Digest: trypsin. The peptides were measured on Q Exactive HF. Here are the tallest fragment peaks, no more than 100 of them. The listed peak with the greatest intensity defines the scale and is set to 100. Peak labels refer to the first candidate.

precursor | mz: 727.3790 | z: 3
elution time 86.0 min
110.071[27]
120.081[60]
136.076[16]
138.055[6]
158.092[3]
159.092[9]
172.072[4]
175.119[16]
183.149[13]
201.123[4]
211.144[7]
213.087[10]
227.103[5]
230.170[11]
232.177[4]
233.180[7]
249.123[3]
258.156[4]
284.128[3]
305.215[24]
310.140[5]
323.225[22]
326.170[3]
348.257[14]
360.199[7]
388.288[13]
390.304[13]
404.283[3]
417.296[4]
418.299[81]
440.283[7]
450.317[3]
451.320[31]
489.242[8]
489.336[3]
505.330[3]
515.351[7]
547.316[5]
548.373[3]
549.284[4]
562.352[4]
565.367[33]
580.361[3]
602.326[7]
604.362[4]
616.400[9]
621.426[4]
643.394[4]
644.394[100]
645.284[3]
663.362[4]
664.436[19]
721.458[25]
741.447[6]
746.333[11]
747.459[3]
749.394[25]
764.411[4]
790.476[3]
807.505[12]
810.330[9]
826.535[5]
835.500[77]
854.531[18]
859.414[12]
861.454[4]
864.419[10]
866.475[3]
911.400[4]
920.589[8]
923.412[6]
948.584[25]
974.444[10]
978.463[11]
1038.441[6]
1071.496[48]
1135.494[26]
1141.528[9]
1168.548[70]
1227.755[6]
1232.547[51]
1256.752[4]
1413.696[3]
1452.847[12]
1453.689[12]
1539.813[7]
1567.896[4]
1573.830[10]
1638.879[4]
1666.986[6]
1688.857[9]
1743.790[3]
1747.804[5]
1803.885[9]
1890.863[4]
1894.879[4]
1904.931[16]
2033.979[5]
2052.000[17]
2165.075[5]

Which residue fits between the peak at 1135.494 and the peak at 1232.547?
With a residue mass of 97.053, proline (P) matches the gap of 97.053.

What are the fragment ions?
175.119  y(1)
810.330  y(6)
923.412  y(7)
1038.441  y(8)
1135.494  y(9)
1232.547  y(10)
418.299  b(1)
565.367  b(2)
664.436  b(3)
721.458  b(4)
835.500  b(5)
948.584  b(6)
158.092  y(1)-NH3
258.156  y(2)-CH4SO
645.284  y(5)-CH4SO
746.333  y(6)-CH4SO
859.414  y(7)-CH4SO
974.444  y(8)-CH4SO
1071.496  y(9)-CH4SO
1168.548  y(10)-CH4SO
390.304  a(1)
807.505  a(5)
920.589  a(6)
310.140  int(PPD)
326.170  int(PDI)
120.081  imm. F
305.215  intact tag

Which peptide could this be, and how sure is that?
[TMTpro]-LFVGNLPPDITEEEM[Oxidation]R (99%)

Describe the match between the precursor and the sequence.
The error is -0.2 ppm, given a calculated m/z of 727.3791.

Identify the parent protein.
Non-POU domain-containing octamer-binding protein (Nono, Q5FVM4), residues 81 to 96.